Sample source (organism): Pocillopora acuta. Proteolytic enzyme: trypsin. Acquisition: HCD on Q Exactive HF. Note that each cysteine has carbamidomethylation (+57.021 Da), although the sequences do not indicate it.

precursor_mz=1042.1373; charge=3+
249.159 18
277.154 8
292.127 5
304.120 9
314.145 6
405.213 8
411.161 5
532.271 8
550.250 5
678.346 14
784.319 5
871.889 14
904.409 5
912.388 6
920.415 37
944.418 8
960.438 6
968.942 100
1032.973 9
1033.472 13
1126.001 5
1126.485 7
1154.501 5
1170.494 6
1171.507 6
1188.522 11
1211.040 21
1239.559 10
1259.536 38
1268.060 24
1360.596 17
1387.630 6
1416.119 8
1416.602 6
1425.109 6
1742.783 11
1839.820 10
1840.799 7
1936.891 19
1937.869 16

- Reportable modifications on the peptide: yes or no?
  Yes, modified as follows: oxidation on P8.

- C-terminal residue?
  Leucine or isoleucine, i.e. L/I.

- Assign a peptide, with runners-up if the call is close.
  1. LYQGQGGP[+15.9949]GGEGAPPPEEKPEEEQDRDEL, probability 0.90

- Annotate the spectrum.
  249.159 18 a2
277.154 8 b2
292.127 5 int(YQ)
304.120 9 ?
314.145 6 int(QGQ)
405.213 8 b3
411.161 5 ?
532.271 8 y4
550.250 5 int(PPPEE)
678.346 14 int(PPPEEK)
784.319 5 ?
871.889 14 y14^2
904.409 5 y7
912.388 6 ?
920.415 37 y15^2
944.418 8 ?
960.438 6 y16-NH3^2
968.942 100 y16^2
1032.973 9 y18^2
1033.472 13 y18^2 isotope
1126.001 5 y20^2
1126.485 7 ?
1154.501 5 y21^2
1170.494 6 ?
1171.507 6 b13-NH3
1188.522 11 b13
1211.040 21 y22^2
1239.559 10 b24^2
1259.536 38 y10
1268.060 24 y24^2
1360.596 17 y26^2
1387.630 6 y11
1416.119 8 y27-NH3^2
1416.602 6 ?
1425.109 6 ?
1742.783 11 y14
1839.820 10 y15
1840.799 7 ?
1936.891 19 y16
1937.869 16 ?

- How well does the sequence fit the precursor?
  Calc. m/z 1042.1374, error -0.1 ppm.

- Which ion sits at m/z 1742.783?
  m/z 1742.783 is labelled y14, which refers to the last 14 residues (PEEKPEEEQDRDEL), charge 1+.